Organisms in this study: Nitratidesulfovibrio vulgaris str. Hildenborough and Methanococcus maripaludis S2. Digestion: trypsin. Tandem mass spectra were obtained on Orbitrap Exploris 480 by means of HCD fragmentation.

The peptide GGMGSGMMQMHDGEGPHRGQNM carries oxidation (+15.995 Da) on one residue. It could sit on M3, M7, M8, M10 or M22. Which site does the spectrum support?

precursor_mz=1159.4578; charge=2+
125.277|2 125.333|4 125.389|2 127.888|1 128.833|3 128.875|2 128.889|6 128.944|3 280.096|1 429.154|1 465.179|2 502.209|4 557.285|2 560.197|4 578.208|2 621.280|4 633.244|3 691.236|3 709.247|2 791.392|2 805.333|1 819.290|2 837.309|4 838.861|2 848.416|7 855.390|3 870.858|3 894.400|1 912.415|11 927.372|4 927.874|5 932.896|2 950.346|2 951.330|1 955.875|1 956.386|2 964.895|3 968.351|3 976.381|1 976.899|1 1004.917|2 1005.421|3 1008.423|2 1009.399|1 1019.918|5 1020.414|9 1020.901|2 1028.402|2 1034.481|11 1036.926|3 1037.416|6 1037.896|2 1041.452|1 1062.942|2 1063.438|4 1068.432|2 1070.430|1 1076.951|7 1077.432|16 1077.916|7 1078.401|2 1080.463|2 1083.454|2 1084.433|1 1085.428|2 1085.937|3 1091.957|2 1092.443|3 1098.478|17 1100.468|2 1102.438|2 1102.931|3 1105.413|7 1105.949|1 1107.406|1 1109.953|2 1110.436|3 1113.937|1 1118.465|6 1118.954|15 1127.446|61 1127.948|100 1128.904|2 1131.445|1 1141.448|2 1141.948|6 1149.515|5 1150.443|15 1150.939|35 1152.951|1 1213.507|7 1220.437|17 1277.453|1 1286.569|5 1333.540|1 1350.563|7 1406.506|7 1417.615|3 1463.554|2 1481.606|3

Looking at y8+ at 912.415, y10+ at 1098.478 and b12+ at 1220.437, the match is with M22, not with M10. The evidence from y8+ at 912.415, y10+ at 1098.478 and b12+ at 1220.437 fits M22 and not M8. A fit to y8+ at 912.415, y10+ at 1098.478 and b12+ at 1220.437 is obtained with M22 and not with M7. The site is M22, and the peptide is written GGMGSGMMQMHDGEGPHRGQNM[+15.9949].

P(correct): 99%
Fragment annotation: 280.096 -> y2+ | 429.154 -> b6-H2O+ | 465.179 -> y4+ | 557.285 -> y5-CH4SO+ | 560.197 -> b7-H2O+ | 578.208 -> b7+ | 621.280 -> y5+ | 691.236 -> b8-H2O+ | 709.247 -> b8+ | 791.392 -> y7-CH4SO+ | 805.333 -> y14++ | 819.290 -> b9-H2O+ | 837.309 -> b9+ | 838.861 -> y15-CH4SO++ | 848.416 -> y8-CH4SO+ | 855.390 -> y7+ | 870.858 -> y15++ | 912.415 -> y8+ | 927.372 -> b18++ | 927.874 -> y16-NH3++ | 932.896 -> y17-CH4SO++ | 950.346 -> b10-H2O+ | 951.330 -> b10-NH3+ | 955.875 -> b19++ | 956.386 -> y17-NH3++ | 964.895 -> y17++ | 968.351 -> b10+ | 1004.917 -> y19-CH4SO++ | 1005.421 -> y19-CH4SO++ isotope | 1019.918 -> b20++ | 1020.414 -> b20++ isotope | 1028.402 -> y19-NH3++ | 1034.481 -> y10-CH4SO+ | 1036.926 -> y19++ | 1041.452 -> y9+ | 1068.432 -> b21-NH3++ | 1070.430 -> y20-CH4SO++ | 1076.951 -> b21++ | 1080.463 -> y10-H2O+ | 1098.478 -> y10+ | 1102.438 -> y20++ | 1102.931 -> y20++ isotope | 1105.413 -> b11+ | 1149.515 -> y11-CH4SO+ | 1150.443 -> precursor-H2O++ | 1150.939 -> precursor-NH3++ | 1213.507 -> y11+ | 1220.437 -> b12+ | 1277.453 -> b13+ | 1286.569 -> y12-CH4SO+ | 1333.540 -> y12-NH3+ | 1350.563 -> y12+ | 1406.506 -> b14+ | 1417.615 -> y13-CH4SO+ | 1481.606 -> y13+